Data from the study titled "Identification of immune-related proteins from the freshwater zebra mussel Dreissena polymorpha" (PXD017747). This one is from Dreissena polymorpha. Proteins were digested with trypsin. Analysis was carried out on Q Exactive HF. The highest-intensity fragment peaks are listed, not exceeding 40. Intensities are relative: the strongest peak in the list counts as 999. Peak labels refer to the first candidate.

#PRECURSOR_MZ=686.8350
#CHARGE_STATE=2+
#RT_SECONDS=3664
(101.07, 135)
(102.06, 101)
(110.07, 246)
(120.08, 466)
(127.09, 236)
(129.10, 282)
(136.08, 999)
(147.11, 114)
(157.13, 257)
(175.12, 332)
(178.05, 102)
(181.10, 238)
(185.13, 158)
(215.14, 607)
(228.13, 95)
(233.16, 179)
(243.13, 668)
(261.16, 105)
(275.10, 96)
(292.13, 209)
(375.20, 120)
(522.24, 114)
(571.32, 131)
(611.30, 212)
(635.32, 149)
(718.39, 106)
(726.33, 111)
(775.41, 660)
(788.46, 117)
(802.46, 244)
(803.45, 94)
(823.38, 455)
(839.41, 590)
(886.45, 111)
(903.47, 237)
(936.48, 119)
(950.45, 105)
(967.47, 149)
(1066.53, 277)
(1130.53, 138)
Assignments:
y1 175.12
y3 375.20
y4 522.24
y5 635.32
y7 839.41
y8 967.47
y9 1130.53
b2 243.13
y5-CH4SO 571.32
y6-CH4SO 718.39
y7-CH4SO 775.41
y8-CH4SO 903.47
y8-NH3 950.45
y9-CH4SO 1066.53
a2 215.14
internal FL-CO 233.16
internal FL 261.16
internal YQ 292.13
Q immonium 101.07
E immonium 102.06
F immonium 120.08
Y immonium 136.08
Candidates, best first:
- LEYQGFLM[Oxidation]AER (confidence 99%)
PTMs: oxidation on M8 | Elemental formula: C61H93N15O19S | Monoisotopic mass: 1371.6493 Da | Explained intensity: 67% | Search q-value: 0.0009 | Organism: Dreissena polymorpha | Precursor neutral mass: 1371.655 Da | Stretches of unproven order: L1-E2, G5-F6, A9-E10